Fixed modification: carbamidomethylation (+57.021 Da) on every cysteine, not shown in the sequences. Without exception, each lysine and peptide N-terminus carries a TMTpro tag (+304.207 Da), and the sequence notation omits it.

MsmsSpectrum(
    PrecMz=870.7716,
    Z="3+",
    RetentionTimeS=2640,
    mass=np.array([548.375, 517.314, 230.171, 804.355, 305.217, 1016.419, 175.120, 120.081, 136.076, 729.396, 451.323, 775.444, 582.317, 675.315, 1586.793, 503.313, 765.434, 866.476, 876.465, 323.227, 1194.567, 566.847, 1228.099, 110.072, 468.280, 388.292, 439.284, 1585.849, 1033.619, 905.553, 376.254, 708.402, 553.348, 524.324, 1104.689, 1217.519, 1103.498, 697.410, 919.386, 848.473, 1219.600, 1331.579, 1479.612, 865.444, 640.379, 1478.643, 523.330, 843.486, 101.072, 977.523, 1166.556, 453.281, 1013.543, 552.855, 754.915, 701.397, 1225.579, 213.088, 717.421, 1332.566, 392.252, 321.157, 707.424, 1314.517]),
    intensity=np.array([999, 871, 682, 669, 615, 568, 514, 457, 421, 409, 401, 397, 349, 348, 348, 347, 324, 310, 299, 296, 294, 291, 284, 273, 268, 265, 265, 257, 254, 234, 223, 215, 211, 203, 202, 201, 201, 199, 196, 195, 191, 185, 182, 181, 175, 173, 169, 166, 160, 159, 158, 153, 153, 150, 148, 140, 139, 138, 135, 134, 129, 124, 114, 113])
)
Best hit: RSPFLQVFNNSPDESSYYR
ID confidence: almost certain, 99%
Modifications: only the fixed ones | Calculated monoisotopic mass: 2609.2835 Da | Precursor error: +3.6 ppm | Intensity explained: 41% | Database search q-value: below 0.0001 | Neutral mass: 2609.293 Da | Residues the ladder does not order: R1-L5, N10-S11, S15-Y18
Annotated peaks: 101.07 = imm(Q) | 120.08 = imm(F) | 136.08 = imm(Y) | 175.12 = y1 | 305.22 = whole tag | 321.16 = y2-17 | 453.28 = b5(2+) | 517.31 = b6(2+) | 566.85 = b7(2+) | 640.38 = b8(2+) | 675.32 = y5 | 697.41 = b9(2+) | 775.44 = b4-17 | 804.36 = y6 | 905.55 = b5 | 919.39 = y7 | 1016.42 = y8 | 1033.62 = b6 | 1217.52 = y10 | 1314.52 = y11-17 | 1331.58 = y11 | 1478.64 = y12

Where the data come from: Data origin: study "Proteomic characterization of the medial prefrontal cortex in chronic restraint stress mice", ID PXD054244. Source organism: Mus musculus. Recorded for this sample: material: medial prefrontal cortex. The proteins underwent trypsin digestion. The spectra were recorded on Orbitrap Fusion Lumos.